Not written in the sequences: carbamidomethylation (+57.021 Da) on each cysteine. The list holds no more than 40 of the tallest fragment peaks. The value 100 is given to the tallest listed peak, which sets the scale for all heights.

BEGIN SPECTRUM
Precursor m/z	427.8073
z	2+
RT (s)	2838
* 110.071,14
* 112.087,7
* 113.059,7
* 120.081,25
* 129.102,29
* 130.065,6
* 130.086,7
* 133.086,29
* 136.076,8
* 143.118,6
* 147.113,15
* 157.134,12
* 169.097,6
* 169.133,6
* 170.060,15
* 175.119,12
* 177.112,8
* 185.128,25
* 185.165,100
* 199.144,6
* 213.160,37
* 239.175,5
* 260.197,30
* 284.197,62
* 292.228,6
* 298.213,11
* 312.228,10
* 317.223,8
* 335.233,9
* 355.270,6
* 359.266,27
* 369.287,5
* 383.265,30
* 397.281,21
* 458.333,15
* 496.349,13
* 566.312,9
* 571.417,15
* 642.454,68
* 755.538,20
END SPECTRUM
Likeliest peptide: VLALVVLK - 99%
Monoisotopic mass: 853.6001 Da | Bonds covered: 7 of 7 | Measured neutral mass: 853.600 Da | Termini: one end was not made by the enzyme | Stretches of unproven order: none
Peaks accounted for:
| m/z | ion |
|---|---|
| 147.113 | y1 |
| 260.197 | y2 |
| 359.266 | y3 |
| 458.333 | y4 |
| 571.417 | y5 |
| 642.454 | y6 |
| 755.538 | y7 |
| 213.160 | b2 |
| 284.197 | b3 |
| 397.281 | b4 |
| 496.349 | b5 |
| 129.102 | y1-H2O |
| 130.086 | y1-NH3 |
| 185.165 | a2 |
| 369.287 | a4 |
| 157.134 | int(LA-CO) |
| 185.128 | int(LA) |
| 199.144 | int(VV) |
| 298.213 | int(LAL) |
| 312.228 | int(LVV) |
| 383.265 | int(ALVV) |

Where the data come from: organism=Drosophila melanogaster. The sample: material: ovary; genotype: transgenic Zucchini-TurboID; treatment: bait: Zucchini-TurboID; extract: streptavidin-enriched biotinylated peptides. Protein cleavage by trypsin. Instrument: Orbitrap Eclipse; fragmentation: HCD.